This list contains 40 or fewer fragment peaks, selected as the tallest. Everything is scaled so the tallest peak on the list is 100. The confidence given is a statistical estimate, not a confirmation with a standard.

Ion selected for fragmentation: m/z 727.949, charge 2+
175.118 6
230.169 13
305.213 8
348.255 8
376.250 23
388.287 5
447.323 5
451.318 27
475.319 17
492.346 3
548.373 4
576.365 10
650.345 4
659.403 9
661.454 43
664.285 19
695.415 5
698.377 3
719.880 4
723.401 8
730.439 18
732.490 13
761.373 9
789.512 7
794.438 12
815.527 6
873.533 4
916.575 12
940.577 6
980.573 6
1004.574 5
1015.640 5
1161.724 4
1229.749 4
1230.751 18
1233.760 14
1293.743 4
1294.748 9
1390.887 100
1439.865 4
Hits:
#1 (tmtpro)-AVTM(ox)APIK(tmtpro)	very strong
Modified residues: a TMTpro tag on the N-terminus, oxidation on M4 and a TMTpro tag on K8
Monoisotopic mass: 1453.8824 Da
Share of listed intensity explained: 51%
Backbone bonds with an ion: 6 of 7
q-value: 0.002
Residues the ladder does not order: P6-I7
Fragment matches:
175.118 6 = n/a
230.169 13 = n/a
305.213 8 = cleaved tag
348.255 8 = a1
376.250 23 = b1
388.287 5 = n/a
447.323 5 = a2
451.318 27 = y1
475.319 17 = b2
492.346 3 = n/a
548.373 4 = a3
576.365 10 = b3
650.345 4 = n/a
659.403 9 = b4-CH4SO
661.454 43 = y3
664.285 19 = n/a
695.415 5 = n/a
698.377 3 = n/a
719.880 4 = n/a
723.401 8 = b4
730.439 18 = b5-CH4SO
732.490 13 = y4
761.373 9 = n/a
789.512 7 = n/a
794.438 12 = b5
815.527 6 = y5-CH4SO
873.533 4 = n/a
916.575 12 = y6-CH4SO
940.577 6 = b7-CH4SO
980.573 6 = y6
1004.574 5 = b7
1015.640 5 = y7-CH4SO
1161.724 4 = n/a
1229.749 4 = n/a
1230.751 18 = n/a
1233.760 14 = n/a
1293.743 4 = n/a
1294.748 9 = n/a
1390.887 100 = n/a
1439.865 4 = n/a

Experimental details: The sample analysed here came from Mus musculus. The sample: strain: C57BL/6J; genotype: wild type; mixed in run: ages 6, 15, 24 and 30 months. Proteolysis was carried out with trypsin. Acquisition instrument: Orbitrap Fusion Lumos.